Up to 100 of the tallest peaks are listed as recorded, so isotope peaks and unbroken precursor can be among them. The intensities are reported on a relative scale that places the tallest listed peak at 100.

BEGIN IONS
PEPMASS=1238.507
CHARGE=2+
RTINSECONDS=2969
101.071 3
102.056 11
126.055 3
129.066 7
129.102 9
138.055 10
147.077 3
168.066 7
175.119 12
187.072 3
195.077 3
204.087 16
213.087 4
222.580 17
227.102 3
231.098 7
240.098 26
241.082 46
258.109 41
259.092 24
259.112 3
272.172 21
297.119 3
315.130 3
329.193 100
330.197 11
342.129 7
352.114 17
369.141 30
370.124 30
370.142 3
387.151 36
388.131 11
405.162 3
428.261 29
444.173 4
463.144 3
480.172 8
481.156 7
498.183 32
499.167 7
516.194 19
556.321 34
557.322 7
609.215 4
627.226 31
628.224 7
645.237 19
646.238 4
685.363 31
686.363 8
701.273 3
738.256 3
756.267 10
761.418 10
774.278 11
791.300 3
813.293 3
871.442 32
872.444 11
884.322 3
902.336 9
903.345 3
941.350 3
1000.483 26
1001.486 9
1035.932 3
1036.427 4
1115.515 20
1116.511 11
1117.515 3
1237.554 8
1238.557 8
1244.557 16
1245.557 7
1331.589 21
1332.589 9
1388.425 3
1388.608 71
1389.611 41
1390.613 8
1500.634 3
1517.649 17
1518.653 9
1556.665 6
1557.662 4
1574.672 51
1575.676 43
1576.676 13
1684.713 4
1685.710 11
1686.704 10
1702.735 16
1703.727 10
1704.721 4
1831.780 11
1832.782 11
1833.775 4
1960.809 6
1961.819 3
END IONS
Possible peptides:
1. EEEQEEQGEGSEDEWEQVGPR | 99%
Modifications: none | Elemental formula: C100H146N28O46 | Calculated mass: 2474.9946 Da | Bonds covered: 19 of 20 | Organism: Homo sapiens | Measured neutral mass: 2474.999 Da
Fragment ions: 329.193 is y3; 1388.608 is y12; 1574.672 is y14; 241.082 is b2-H2O; 1575.676 is y14 iso1; 258.109 is EQ internal; 1389.611 is y12 iso1; 387.151 is EEQ internal; 556.321 is y5; 871.442 is y7; 498.183 is b4-H2O; 685.363 is y6; 627.226 is b5-H2O; 369.141 is EEQ-H2O internal; 370.124 is b3-H2O; 428.261 is y4; 240.098 is EQ-H2O internal; 1000.483 is y8; 259.092 is b2; 272.172 is y2; 1331.589 is y11; 1115.515 is y9; 516.194 is b4; 645.237 is b5; 1517.649 is y13; 1244.557 is y10; 1702.735 is y15; 1576.676 is y14 iso2; 175.119 is y1; 1685.710 is y15-NH3; 774.278 is b6; 388.131 is b3; 872.444 is y7 iso1; 102.056 is a1; 1832.782 is y16 iso1; 330.197 is y3 iso1; 1116.511 is y9 iso1; 1831.780 is y16; 756.267 is b6-H2O; 1703.727 is y15 iso1; 1686.704 is y15-NH3 iso1; 1332.589 is y11 iso1; 1518.653 is y13 iso1; 1001.486 is y8 iso1; 902.336 is b7; 1390.613 is y12 iso2; 686.363 is y6 iso1; 628.224 is b5-H2O iso1; 557.322 is y5 iso1; 499.167 is b4-NH3; 231.098 is a2; 1245.557 is y10 iso1; 1960.809 is y17; 1556.665 is y14-H2O; 1036.427 is y18-H2O++ iso1; 1704.721 is y15 iso2; 1557.662 is y14-H2O iso1; 1684.713 is y15-H2O; 444.173 is EEQG internal; 646.238 is b5 iso1; 1833.775 is y16 iso2; 941.350 is b8-H2O; 1035.932 is y18-H2O++; 259.112 is EQ internal iso1; 370.142 is EEQ-H2O internal iso1; 1500.634 is y13-NH3; 315.130 is EQG internal; 1961.819 is y17 iso1; 101.071 is imm Q; 297.119 is EQG-H2O internal; 187.072 is GE internal; 884.322 is b7-H2O; 903.345 is b7 iso1; 1117.515 is y9 iso2

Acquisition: Species of origin: Homo sapiens. Conditions of this sample: material: bladder tissue; method: LC-MS/MS, Q Exactive HF. Peptide fragmentation: HCD.